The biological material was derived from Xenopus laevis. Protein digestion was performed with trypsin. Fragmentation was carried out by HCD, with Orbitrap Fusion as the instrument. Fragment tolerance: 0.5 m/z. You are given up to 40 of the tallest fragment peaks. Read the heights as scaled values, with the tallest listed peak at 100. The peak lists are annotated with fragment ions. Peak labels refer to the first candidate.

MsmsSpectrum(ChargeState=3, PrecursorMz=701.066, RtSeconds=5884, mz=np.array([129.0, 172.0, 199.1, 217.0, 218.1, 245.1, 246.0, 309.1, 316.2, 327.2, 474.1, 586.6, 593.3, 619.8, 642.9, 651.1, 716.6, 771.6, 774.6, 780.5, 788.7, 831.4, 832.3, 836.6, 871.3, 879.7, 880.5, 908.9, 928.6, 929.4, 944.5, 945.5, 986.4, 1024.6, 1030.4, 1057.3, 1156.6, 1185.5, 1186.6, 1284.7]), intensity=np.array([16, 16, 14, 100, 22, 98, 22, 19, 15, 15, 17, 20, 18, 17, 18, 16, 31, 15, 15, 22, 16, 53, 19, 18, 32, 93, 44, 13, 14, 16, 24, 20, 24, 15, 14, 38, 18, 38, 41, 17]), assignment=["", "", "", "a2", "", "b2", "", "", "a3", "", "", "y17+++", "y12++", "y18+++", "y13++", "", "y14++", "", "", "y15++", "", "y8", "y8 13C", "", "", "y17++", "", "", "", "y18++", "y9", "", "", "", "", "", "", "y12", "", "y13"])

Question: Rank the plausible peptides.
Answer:
* MLVPTQFVGAIIGKEGATIR (confidence 99%)

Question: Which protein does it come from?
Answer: Insulin-like growth factor 2 mRNA-binding protein 3-A (igf2bp3-a, O73932), residues 210 to 229; number of other genes with the same peptide: 3.

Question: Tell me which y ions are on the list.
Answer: y8, y9, y12, y13, y14, y15, y17 and y18.